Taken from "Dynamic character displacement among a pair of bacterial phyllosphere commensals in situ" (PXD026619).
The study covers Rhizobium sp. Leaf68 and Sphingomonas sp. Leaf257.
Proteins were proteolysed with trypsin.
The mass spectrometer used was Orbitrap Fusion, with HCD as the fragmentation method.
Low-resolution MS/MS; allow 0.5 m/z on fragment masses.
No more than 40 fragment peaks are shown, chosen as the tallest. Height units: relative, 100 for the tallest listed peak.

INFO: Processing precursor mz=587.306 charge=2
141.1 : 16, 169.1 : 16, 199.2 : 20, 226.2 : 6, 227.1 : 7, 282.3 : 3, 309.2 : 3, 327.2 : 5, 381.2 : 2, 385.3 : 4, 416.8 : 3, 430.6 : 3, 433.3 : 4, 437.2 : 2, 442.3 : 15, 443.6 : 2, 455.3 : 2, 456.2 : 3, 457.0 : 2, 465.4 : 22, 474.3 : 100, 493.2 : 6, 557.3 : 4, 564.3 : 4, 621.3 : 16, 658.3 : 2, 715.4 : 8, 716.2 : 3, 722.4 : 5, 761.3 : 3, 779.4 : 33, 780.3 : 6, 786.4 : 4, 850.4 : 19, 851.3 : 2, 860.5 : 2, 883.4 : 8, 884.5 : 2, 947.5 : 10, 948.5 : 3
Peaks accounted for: y10(2+) 474.3, y8 779.4, y10-H2O(2+) 465.4, a2 199.2, y9 850.4, y6 621.3, y10 947.5, b2 227.1, y4 493.2, y8 isotope 780.3, y7 722.4, y5 564.3, y8-H2O 761.3, y10 isotope 948.5, y9 isotope 851.3
Peptide: LIPAGTGAGM[Oxidation]NR
Reliability: 99%
Not ruled out: none found
Monoisotopic mass: 1172.5972 Da | Explained intensity: 68% | Precursor neutral mass: 1172.597 Da | Order not fixed by the main ion series: G9-R12